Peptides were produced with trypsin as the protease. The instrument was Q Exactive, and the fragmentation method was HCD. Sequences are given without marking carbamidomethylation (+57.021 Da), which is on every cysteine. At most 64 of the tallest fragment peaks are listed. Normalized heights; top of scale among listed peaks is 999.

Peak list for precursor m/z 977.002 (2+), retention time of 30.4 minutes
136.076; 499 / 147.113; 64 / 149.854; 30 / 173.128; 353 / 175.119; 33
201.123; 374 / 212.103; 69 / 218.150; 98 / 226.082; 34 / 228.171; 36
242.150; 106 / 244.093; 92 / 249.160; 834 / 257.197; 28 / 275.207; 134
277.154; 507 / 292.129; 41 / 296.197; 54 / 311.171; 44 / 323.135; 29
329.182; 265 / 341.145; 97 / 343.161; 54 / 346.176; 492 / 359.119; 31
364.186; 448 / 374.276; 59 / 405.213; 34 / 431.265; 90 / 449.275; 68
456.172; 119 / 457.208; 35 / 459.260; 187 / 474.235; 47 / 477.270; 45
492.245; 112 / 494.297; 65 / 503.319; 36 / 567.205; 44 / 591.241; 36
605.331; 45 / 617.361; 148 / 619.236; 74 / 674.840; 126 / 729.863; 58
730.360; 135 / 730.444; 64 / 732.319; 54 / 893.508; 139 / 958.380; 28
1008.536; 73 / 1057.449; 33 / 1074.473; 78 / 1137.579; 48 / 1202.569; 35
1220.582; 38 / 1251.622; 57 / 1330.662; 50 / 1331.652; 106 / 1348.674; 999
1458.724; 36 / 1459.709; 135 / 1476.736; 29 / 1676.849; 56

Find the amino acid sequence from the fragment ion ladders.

Precursor m/z = 977.002, charge = 2+, neutral mass = 1951.989 Da.

y ions, from the C-terminus, starting at water plus a proton (19.018):
y1 147.113: +128.095 = K
y2 275.207: +128.094 = K
y3 374.276: +99.069 = V
y4 503.319: +129.043 = E
y5 617.361: +114.042 = N
y6 730.444: +113.083 = L/I
y7 893.508: +163.064 = Y
y8 1008.536: +115.028 = D
y9 1137.579: +129.043 = E
y10 1251.622: +114.043 = N
y11 1348.674: +97.052 = P
y12 1476.736: +128.062 = Q
y14 1676.849: +200.113 = a gap that may be L/I + S, or T + V (this step gives no order)
Interval from the last y ion to the full peptide (MH+): 276.15 = a gap that may be L/I + Y (this step gives no order)

b ladder, starting at 1.007 for a proton, read from the N-terminus:
b2 277.154: +276.147 = a gap that may be L/I + Y (this step gives no order)
b3 364.186: +87.032 = S
b4 477.270: +113.084 = L/I
b5 605.331: +128.061 = Q

So far the sequence reads {276.147}SLQPNEDYLNEVKK, with masses in place of the unread parts. Mass does not tell L from I, so L stands for either.

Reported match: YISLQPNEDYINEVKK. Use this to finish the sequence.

YI accounts for the 276.147 gap (calc. 276.147).
Calculated mass 1951.989 Da; observed 1951.989 Da.

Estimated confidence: firm, 99%
Identified fragments: {"147.113": "y1", "275.207": "y2", "374.276": "y3", "503.319": "y4", "617.361": "y5", "730.444": "y6", "893.508": "y7", "1008.536": "y8", "1137.579": "y9", "1251.622": "y10", "1348.674": "y11", "674.840": "y11^2+", "1476.736": "y12", "1676.849": "y14", "277.154": "b2", "364.186": "b3", "477.270": "b4", "605.331": "b5", "257.197": "y2-18", "1330.662": "y11-18", "1331.652": "y11-17", "1458.724": "y12-18", "1459.709": "y12-17", "729.863": "y12-18^2+", "730.360": "y12-17^2+", "346.176": "b3-18", "459.260": "b4-18", "249.160": "a2", "449.275": "a4", "173.128": "internal-IS-28", "201.123": "internal-IS", "212.103": "internal-PN", "226.082": "internal-NE-18", "228.171": "internal-VK", "242.150": "internal-LQ", "244.093": "internal-NE", "311.171": "internal-SLQ-18", "323.135": "internal-PNE-18", "329.182": "internal-SLQ", "341.145": "internal-PNE", "343.161": "internal-NEV", "359.119": "internal-NED", "456.172": "internal-PNED", "619.236": "internal-PNEDY", "732.319": "internal-PNEDYI", "136.076": "Imm-Y"}